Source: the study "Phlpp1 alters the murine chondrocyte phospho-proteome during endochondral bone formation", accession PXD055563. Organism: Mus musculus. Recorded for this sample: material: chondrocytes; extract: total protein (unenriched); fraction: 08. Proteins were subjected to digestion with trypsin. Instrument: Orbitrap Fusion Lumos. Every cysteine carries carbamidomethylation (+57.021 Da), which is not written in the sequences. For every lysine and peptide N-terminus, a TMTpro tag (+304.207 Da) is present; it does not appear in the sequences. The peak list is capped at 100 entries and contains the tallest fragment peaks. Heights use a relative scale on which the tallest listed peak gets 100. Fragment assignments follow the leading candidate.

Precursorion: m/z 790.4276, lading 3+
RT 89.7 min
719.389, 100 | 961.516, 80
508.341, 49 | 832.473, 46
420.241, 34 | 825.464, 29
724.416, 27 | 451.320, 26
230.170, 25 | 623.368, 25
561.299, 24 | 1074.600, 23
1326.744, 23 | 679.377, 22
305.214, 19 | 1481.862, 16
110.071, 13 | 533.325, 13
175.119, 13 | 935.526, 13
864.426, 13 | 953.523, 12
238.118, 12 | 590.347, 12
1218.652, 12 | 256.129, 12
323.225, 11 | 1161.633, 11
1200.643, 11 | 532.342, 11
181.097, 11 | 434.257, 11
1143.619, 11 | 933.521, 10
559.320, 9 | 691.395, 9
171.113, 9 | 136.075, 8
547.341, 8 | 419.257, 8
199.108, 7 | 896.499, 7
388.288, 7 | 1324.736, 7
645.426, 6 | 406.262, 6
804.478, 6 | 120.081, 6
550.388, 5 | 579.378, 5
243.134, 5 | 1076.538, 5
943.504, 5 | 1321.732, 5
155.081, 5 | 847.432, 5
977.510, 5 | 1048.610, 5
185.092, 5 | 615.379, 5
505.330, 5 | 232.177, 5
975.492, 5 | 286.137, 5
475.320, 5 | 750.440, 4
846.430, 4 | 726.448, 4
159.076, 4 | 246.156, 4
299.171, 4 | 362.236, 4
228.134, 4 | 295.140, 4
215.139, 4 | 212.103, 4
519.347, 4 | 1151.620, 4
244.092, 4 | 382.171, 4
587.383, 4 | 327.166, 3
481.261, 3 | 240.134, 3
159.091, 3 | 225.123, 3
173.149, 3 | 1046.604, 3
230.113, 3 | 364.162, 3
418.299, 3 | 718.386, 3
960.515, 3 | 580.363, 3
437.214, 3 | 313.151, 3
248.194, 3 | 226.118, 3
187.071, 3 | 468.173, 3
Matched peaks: {"int(GP)": 155.081, "int(TG)": 159.076, "int(LG)": 171.113, "int(PT-H2O)": 181.097, "int(GE)": 187.071, "int(PT)": 199.108, "int(TGA-H2O)": 212.103, "int(EL-CO)": 215.139, "int(EL-H2O)": 225.123, "int(TGA)": 230.113, "int(GPT-H2O)": 238.118, "int(EL)": 243.134, "int(GPT)": 256.129, "intact tag": 305.214, "int(GPTG)": 313.151, "int(PTGA)": 327.166, "b1": 420.241, "y1": 451.320, "a2": 505.330, "y2": 508.341, "b2": 533.325, "b3": 590.347, "y3": 623.368, "a4": 691.395, "b4": 719.389, "y4": 724.416, "a5": 804.478, "y5": 825.464, "b5": 832.473, "y6": 896.499, "a6": 933.521, "b6-H2O": 943.504, "y7": 953.523, "b6": 961.516, "a7": 1046.604, "b7": 1074.600, "b8-H2O": 1143.619, "y9": 1151.620, "b8": 1161.633, "b9-H2O": 1200.643, "b9": 1218.652}
Best candidate: DLGELELSGPTGATTDGK
Probability: 0.99
PTMs: only the fixed ones; Chemical formula: C89[13C]14H171N21[15N]4O37; Precursor error: -0.4 ppm; Intensity explained: 62%; Backbone bonds with an ion: 16 of 17; Protein's organism: Mus musculus; Stretches of unproven order: P10-T11